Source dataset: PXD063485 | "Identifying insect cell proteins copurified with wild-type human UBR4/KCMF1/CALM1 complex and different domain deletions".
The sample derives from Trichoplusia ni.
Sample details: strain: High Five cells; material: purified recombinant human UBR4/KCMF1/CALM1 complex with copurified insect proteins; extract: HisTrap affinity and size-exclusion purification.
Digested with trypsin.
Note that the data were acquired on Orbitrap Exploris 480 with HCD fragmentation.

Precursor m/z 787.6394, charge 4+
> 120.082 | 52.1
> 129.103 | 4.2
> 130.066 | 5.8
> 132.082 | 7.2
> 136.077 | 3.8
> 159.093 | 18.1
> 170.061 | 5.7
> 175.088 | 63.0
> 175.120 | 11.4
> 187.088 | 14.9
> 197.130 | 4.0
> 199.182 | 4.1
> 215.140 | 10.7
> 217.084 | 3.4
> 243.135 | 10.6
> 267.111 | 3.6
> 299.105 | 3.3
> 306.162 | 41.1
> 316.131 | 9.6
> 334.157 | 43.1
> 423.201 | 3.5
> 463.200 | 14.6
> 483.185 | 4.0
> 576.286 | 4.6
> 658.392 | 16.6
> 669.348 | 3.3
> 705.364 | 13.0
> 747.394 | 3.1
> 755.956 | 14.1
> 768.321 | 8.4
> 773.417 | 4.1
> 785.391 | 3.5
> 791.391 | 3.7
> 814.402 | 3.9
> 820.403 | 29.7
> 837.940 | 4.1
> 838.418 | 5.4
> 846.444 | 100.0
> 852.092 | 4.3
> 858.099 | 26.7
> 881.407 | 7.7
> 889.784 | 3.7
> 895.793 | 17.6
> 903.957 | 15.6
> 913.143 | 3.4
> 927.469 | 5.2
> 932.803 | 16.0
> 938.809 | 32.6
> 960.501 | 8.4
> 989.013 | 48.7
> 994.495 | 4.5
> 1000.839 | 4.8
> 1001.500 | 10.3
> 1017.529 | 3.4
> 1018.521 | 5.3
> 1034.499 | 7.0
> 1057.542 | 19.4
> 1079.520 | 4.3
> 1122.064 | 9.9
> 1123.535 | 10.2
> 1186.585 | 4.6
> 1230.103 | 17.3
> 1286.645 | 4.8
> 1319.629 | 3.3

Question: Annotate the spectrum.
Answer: 846.444 y15^2, 120.082 imm(F), 989.013 y18^2, 334.157 b2, 306.162 a2, 938.809 y25^3, 820.403 y22^3, 858.099 y23^3, 1057.542 y19^2, 159.093 imm(W), 895.793 y24^3, 1230.103 y22^2, 658.392 y5, 903.957 y16^2, 463.200 b3, 705.364 y19^3, 175.120 y1, 215.140 internal EI-28, 243.135 internal EI, 1001.500 y9-17, 1122.064 y20^2, 316.131 internal WE, 960.501 y17^2, 1034.499 b8, 1018.521 y9, 1286.645 y23^2, 1000.839 y26^3, 576.286 b4, 1186.585 y21^2, 773.417 y6, 483.185 internal SEEH, 136.077 imm(Y), 791.391 y21^3, 267.111 internal EH, 423.201 internal HGID, 217.084 internal SE, 669.348 y11^2, 747.394 y13^2

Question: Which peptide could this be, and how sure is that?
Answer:
* FWEIISEEHGIDPTGVYRGTSDLQLER - almost certain

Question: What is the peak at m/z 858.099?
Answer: The signal at m/z 858.099 is annotated y23^3: the last 23 residues (ISEEHGIDPTGVYRGTSDLQLER), charge 3+.

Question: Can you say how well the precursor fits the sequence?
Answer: -0.8 ppm, based on a calculated m/z of 787.6400.

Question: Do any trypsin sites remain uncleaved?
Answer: 1, located after R18.